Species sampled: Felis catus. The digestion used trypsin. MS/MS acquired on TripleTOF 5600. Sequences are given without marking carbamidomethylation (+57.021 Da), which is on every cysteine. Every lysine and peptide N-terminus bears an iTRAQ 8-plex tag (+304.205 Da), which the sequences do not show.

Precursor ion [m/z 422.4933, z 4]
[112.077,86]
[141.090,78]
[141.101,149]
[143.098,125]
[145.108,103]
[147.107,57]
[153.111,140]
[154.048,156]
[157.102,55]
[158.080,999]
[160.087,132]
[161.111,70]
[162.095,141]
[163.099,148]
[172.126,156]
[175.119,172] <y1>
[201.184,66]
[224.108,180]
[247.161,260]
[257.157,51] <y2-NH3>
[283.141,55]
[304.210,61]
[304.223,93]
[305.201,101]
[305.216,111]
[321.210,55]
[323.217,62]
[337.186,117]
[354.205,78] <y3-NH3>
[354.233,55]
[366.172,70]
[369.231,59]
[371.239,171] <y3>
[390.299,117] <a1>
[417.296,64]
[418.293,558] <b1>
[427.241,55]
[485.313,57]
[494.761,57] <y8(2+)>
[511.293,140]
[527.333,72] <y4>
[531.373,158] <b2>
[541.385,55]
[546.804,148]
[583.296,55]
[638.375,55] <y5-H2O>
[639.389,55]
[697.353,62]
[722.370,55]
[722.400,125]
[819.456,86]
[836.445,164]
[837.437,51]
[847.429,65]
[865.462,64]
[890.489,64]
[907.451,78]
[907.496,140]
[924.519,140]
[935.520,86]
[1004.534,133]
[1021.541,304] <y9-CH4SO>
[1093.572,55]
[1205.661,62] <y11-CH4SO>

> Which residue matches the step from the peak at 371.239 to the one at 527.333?
A residue mass of 156.101, that of arginine (R), matches the observed gap of 156.094.

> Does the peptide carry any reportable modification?
Yep: oxidation on M7.

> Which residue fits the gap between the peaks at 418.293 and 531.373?
The separation is 113.080, consistent with leucine or isoleucine (L/I) at residue mass 113.084.

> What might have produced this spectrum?
IIAPANM[+15.9949]ERPVR
Match confidence: firm, 99%